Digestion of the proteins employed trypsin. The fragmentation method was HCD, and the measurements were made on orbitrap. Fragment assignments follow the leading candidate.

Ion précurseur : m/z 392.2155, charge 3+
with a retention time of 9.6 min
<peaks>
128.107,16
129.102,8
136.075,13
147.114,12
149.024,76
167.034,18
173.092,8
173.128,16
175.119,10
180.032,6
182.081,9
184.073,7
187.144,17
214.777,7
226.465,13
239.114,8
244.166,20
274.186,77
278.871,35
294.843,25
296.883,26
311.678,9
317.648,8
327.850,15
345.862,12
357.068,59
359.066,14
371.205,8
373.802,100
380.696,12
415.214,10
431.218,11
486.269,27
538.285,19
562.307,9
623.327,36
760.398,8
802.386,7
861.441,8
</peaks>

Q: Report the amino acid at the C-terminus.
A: Arginine, i.e. R.

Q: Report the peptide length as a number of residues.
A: Length: 10 residues.

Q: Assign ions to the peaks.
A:
m/z 274.19: y(2)
m/z 623.33: y(5)
m/z 486.27: y(4)
m/z 538.29: y(9)^2
m/z 173.13: a(2)
m/z 380.70: y(6)^2
m/z 431.22: y(7)^2
m/z 175.12: y(1)
m/z 861.44: y(7)
m/z 760.40: y(6)
m/z 371.21: y(3)-H2O

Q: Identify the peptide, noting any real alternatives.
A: {"VTITHHPDVR": "almost certain"}

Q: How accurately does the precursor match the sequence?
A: Compared with the calculated m/z (392.2158), the error amounts to -0.7 ppm.

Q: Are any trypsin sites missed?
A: Missed cleavages: none.